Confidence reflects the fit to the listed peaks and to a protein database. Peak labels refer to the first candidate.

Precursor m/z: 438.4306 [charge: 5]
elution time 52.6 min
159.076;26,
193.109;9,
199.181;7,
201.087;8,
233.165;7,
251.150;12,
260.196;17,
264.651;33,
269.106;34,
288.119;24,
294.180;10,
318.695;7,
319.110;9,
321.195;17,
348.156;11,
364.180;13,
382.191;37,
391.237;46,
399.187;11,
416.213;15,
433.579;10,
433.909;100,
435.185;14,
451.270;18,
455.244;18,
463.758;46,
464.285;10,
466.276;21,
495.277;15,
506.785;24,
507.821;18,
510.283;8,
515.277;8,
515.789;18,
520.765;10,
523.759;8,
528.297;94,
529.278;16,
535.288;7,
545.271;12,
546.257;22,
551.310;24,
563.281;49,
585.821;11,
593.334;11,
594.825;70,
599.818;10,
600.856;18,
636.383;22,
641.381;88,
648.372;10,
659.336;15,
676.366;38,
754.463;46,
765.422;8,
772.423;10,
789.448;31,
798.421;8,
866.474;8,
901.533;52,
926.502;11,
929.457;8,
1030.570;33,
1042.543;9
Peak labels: y3+ +YRK 466.276 | y5+ +GL 636.383 | y5++ 318.695 | y6+ +E 765.422 | y7+ +T 866.474 | y8++ +Y 515.277 | b9++ 523.759 | a2+ 199.181
Proposed peptides: {"LLEHVEMHGLYTEGLYRK": 0.90}
Chemical formula: C99H154N26O28S; Cleavages seen: 6 of 17; Organism: Mus musculus; Measured neutral mass: 2187.117 Da

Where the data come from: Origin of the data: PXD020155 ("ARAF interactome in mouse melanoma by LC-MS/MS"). The sample is from Mus musculus. Digestion of the proteins employed trypsin. MS instrument: Q Exactive HF-X | fragmentation: HCD.